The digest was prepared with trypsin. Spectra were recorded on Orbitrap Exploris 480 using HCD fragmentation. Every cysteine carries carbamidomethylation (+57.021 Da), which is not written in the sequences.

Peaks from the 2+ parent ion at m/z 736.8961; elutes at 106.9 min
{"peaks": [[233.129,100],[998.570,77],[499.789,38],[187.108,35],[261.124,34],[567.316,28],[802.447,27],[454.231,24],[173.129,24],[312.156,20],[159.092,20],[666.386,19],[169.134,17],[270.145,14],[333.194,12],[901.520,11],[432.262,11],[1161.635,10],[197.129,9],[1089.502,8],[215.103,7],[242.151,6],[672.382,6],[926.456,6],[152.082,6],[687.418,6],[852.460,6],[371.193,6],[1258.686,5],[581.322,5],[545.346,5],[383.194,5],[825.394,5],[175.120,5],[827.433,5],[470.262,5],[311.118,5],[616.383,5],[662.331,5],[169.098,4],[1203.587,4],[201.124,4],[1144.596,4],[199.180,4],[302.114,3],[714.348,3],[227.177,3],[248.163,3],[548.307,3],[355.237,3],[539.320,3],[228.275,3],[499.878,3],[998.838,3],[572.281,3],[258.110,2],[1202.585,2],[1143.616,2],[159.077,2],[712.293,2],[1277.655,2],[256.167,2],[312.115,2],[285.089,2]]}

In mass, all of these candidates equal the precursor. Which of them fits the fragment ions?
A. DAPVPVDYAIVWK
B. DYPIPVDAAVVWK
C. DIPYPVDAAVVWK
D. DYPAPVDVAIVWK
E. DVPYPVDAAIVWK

E. Ion types: b and y; matched: 5 for A, 2 for B, 2 for C, 4 for D and 14 for E.

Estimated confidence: very high
Fragment matches: 233.13 (internal PY-CO); 998.57 (y9+); 499.79 (y9++); 187.11 (a2+); 261.12 (internal PY); 567.32 (internal PVDAAI); 802.45 (y7+); 454.23 (internal PVDAA); 312.16 (b3+); 159.09 (imm(W)); 169.13 (internal VP-CO); 333.19 (y2+); 901.52 (y8+); 432.26 (y3+); 1161.64 (y10+); 197.13 (internal VP); 215.10 (b2+); 687.42 (y6+); 371.19 (internal DAAI); 1258.69 (y11+); 581.32 (y10++); 545.35 (y4+); 383.19 (internal PVDA); 616.38 (y5+); 355.24 (internal AAIV); 258.11 (internal DAA); 1143.62 (y10-H2O+); 256.17 (internal AAI)